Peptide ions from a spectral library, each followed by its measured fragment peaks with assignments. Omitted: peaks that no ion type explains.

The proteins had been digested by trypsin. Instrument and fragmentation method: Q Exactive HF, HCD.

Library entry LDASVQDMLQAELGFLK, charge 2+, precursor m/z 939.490
101.071: 23 (imm Q)
120.081: 43 (imm F)
129.102: 39 (y1-H2O)
130.086: 18 (y1-NH3)
147.113: 32 (y1)
159.077: 13 (AS internal)
159.111: 17 (SV-CO internal)
187.108: 15 (SV internal)
201.123: 23 (a2)
228.134: 13 (VQ internal)
229.118: 100 (b2)
244.092: 20 (QD internal)
256.092: 31 (DAS-H2O internal)
260.196: 28 (y2)
274.103: 13 (DAS internal)
300.154: 41 (b3)
318.179: 16 (LGF internal)
343.161: 18 (VQD internal)
369.176: 77 (b4-H2O)
387.188: 32 (b4)
407.264: 19 (y3)
464.286: 78 (y4)
468.244: 21 (b5-H2O)
488.219: 14 (QDML internal)
577.371: 49 (y5)
706.412: 33 (y6)
777.450: 53 (y7)
888.486: 23 (y8-NH3)
905.507: 47 (y8)
1018.594: 46 (y9)
1149.636: 32 (y10)
1264.659: 55 (y11)
1375.696: 37 (y12-NH3)
1392.713: 60 (y12)
1491.786: 15 (y13)
Probability correct: 99%

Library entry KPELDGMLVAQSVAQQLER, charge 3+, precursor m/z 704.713
101.071: 32 (imm Q)
102.055: 12 (imm E)
104.053: 12 (imm M)
143.118: 9 (VA-CO internal)
159.113: 12 (SV-CO internal)
169.097: 9 (b3-H2O(2+))
171.113: 11 (VA internal)
175.119: 59 (y1)
187.108: 9 (SV internal)
198.088: 12 (QS-H2O internal)
200.103: 22 (AQ internal)
215.139: 13 (EL-CO internal)
216.098: 8 (QS internal)
242.149: 8 (QL internal)
243.133: 10 (EL internal)
287.134: 9 (y2-NH3)
304.161: 17 (y2)
417.245: 13 (y3)
545.304: 22 (y4)
656.338: 9 (y5-NH3)
673.364: 29 (y5)
744.400: 100 (y6)
771.371: 51 (b7)
843.470: 36 (y7)
856.455: 8 (a8)
884.455: 77 (b8)
930.500: 68 (y8)
983.526: 38 (b9)
1041.540: 11 (y9-NH3)
1054.563: 16 (b10)
1058.561: 31 (y9)
1129.599: 23 (y10)
Probability correct: 99%

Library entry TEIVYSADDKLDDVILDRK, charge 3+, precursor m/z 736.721
102.056: 15 (imm E)
129.102: 53 (y1-H2O)
130.086: 20 (y1-NH3)
136.076: 53 (imm Y)
147.113: 33 (y1)
203.103: 44 (a2)
231.097: 100 (b2)
303.214: 15 (y2)
344.182: 28 (b3)
531.322: 14 (y4)
801.921: 11 (y14(2+))
883.451: 22 (y15(2+))
932.986: 15 (y16(2+))
933.489: 21 (y16(2+) 13C)
973.528: 18 (y8)
1086.622: 14 (y9)
Probability correct: 99%

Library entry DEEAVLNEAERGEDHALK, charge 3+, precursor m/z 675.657
102.055: 23 (imm E)
110.072: 40 (imm H)
129.102: 41 (y1-H2O)
130.086: 14 (y1-NH3)
147.113: 28 (y1)
173.092: 11 (EA-CO internal)
201.087: 17 (EA internal)
209.104: 9 (HA internal)
217.082: 100 (a2)
245.077: 96 (b2)
260.197: 17 (y2)
331.233: 15 (y3)
356.108: 7 (b3-H2O)
374.120: 45 (b3)
427.146: 8 (b4-H2O)
445.156: 31 (b4)
468.293: 27 (y4)
563.289: 8 (y10(2+))
684.828: 25 (y12(2+))
732.368: 8 (y13-H2O(2+))
741.371: 50 (y13(2+))
752.362: 7 (y7-NH3)
790.906: 27 (y14(2+))
817.910: 8 (y15-NH3(2+))
826.425: 36 (y15(2+))
881.939: 10 (y16-H2O(2+))
890.949: 18 (y16(2+))
891.448: 25 (y16(2+) 13C)
1313.595: 8 (b12)
Probability correct: 98%